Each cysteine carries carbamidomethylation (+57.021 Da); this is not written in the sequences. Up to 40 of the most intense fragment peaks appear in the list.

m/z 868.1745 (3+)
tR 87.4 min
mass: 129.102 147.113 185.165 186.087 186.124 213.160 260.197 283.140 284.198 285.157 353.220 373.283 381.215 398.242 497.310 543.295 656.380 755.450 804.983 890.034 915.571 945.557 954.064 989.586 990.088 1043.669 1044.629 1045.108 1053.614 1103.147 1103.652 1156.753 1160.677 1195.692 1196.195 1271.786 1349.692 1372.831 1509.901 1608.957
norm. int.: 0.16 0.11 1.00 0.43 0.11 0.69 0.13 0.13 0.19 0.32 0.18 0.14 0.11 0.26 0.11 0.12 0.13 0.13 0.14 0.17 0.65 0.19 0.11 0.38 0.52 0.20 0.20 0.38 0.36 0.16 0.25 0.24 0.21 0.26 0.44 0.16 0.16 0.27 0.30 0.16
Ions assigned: 147.113 y1 +K; 260.197 y2 +L; 373.283 y3 +L; 915.571 y8; 1043.669 y9 +K; 1156.753 y10 +I; 1271.786 y11 +D; 1372.831 y12 +T; 1509.901 y13 +H; 755.450 y13(2+); 1608.957 y14 +V; 804.983 y14(2+); 890.034 y16(2+) +GI; 954.064 y17(2+) +Q; 989.586 y18(2+) +A; 1053.614 y19(2+) +Q; 1103.147 y20(2+) +V; 1195.692 y22(2+) +AN; 213.160 b2 +LV; 284.198 b3 +A; 398.242 b4 +N; 497.310 b5 +V; 129.102 y1-18; 945.557 y17-17(2+); 1045.108 y19-17(2+); 381.215 b4-17; 185.165 a2; 186.087 int(AN); 283.140 int(PAN); 285.157 int(VAN); 543.295 int(PANFL); 656.380 int(PANFLL); 990.088 y18(2+)+i; 1103.652 y20(2+)+i; 1196.195 y22(2+)+i
Possible identities: {"LVANVQAQGIVHTDIKPANFLLLK": "99%"}
Elemental formula: C120H200N32O32
Theoretical neutral mass: 2601.5006 Da
Bond coverage: 17 of 23
Measured neutral mass: 2601.502 Da
Residues the ladder does not order: L1-V2, G9-I10, P17-L21

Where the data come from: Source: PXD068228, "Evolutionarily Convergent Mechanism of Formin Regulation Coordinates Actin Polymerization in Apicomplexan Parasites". The sample material stems from Toxoplasma gondii ME49. Sample details: strain: ME49; extract: in-gel tryptic digest. Digest: trypsin. Spectra were acquired on Orbitrap Eclipse.